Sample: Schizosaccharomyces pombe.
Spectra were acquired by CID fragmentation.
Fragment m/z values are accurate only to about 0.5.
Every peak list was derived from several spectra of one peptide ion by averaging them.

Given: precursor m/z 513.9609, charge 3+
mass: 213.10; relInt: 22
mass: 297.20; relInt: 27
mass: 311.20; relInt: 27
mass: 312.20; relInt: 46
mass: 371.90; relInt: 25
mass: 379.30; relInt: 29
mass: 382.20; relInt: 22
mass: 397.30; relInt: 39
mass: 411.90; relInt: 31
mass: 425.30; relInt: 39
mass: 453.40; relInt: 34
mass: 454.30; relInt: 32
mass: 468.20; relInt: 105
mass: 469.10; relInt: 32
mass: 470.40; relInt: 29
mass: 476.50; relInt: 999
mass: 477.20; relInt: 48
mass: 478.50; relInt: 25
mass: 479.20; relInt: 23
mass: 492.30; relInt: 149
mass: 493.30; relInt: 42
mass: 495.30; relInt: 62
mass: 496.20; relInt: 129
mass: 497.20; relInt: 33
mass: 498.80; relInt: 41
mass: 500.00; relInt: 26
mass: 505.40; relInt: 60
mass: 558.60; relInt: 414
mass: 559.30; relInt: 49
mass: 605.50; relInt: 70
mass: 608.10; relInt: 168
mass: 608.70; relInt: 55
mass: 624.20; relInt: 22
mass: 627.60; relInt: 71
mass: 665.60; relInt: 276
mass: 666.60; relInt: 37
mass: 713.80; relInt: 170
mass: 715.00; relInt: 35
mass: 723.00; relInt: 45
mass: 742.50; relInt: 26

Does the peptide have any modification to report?
The answer is no.

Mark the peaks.
* 492.30 = y4
* 605.50 = y5 +I
* 742.50 = y6 +H
* 371.90 = y6^2+
* 453.40 = y7^2+ +Y
* 558.60 = y9^2+ +PI
* 608.10 = y10^2+ +V
* 665.60 = y11^2+ +D
* 713.80 = y12^2+ +P
* 476.50 = y12^3+
* 425.30 = b4
* 468.20 = b8^2+
* 493.30 = y4 13C

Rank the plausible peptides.
LPDVPIYHIGIFR (high)

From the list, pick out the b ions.
b4 and b8.

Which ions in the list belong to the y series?
y4, y5, y6, y7, y9, y10, y11 and y12.

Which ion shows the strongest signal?
Peak m/z 476.50 -> y12^3+: the last 12 residues (PDVPIYHIGIFR), charge 3+.

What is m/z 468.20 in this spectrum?
Peak m/z 468.20 -> b8^2+: the first 8 residues (LPDVPIYH), charge 2+.